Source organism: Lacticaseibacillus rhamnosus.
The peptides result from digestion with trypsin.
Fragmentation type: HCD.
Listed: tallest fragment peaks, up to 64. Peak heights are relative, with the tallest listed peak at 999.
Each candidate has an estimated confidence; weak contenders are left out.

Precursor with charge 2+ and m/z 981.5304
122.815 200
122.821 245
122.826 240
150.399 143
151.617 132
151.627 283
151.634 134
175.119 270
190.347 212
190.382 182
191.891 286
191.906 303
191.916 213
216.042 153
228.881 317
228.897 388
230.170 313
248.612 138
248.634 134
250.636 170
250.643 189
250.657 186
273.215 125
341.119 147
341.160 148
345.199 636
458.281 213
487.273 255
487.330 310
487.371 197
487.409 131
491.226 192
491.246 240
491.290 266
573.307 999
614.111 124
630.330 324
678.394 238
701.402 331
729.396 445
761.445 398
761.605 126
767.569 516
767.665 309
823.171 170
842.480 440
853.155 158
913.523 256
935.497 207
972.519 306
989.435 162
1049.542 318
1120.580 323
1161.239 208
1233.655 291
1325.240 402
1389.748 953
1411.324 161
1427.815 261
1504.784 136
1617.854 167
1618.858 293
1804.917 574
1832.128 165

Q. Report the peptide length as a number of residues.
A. It has 17 residues.

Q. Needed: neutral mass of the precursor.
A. Result 1961.046 Da; calc: (m/z − 1.00728) × 2.

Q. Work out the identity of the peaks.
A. 573.307 -> b3, 1389.748 -> y14, 345.199 -> b1, 729.396 -> b5, 842.480 -> b6, 701.402 -> a5, 630.330 -> b4, 1120.580 -> y11, 1049.542 -> y10, 230.170 -> intact tag, 972.519 -> prec-H2O^2, 1618.858 -> y16 iso1, 1233.655 -> y12, 175.119 -> y1, 913.523 -> b7, 678.394 -> y6, 458.281 -> b2, 935.497 -> y9, 1617.854 -> y16, 1504.784 -> y15

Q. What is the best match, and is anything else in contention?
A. (tmt)-DLDGVLANGAEGIGLYR 99%

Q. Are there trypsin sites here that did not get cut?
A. No, none.

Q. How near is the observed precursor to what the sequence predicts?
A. Using the theoretical m/z of 981.5283, one obtains an error of +2.1 ppm.

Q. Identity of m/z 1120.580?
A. At m/z 1120.580 the ion is y11, which denotes the last 11 residues (ANGAEGIGLYR), charge 1+.